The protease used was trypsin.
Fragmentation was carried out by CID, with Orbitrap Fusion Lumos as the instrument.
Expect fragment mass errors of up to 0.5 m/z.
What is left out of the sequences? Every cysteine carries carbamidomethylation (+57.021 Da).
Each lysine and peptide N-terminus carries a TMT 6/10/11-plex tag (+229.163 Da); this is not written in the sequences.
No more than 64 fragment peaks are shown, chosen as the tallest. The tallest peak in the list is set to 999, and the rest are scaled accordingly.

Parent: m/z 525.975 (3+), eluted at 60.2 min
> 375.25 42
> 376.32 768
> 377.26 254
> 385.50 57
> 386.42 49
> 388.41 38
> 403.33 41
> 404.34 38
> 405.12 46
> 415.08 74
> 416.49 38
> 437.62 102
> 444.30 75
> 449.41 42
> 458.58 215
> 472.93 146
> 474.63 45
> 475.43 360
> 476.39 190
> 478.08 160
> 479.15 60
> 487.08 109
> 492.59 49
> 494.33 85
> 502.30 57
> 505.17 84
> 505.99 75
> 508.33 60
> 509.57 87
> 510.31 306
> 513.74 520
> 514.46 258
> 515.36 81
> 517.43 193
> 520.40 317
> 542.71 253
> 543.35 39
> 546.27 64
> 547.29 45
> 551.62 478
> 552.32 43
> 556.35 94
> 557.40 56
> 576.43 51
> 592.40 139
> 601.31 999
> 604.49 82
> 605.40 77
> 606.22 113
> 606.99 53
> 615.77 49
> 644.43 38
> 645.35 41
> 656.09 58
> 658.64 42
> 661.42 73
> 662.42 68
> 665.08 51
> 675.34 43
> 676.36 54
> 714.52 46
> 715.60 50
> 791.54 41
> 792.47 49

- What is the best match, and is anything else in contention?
  * NVLSAGGSGEVK, secure, 99%

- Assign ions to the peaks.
  376.32 is y1 | 377.26 is y1 isotope | 458.58 is b8^2+ or y8-H2O^2+ | 475.43 is y2 | 478.08 is b9-H2O^2+ | 487.08 is b9^2+ | 520.40 is precursor-H2O^3+ | 551.62 is b10^2+ | 556.35 is b3 | 601.31 is b11^2+ | 604.49 is y3 | 661.42 is y4 | 714.52 is b5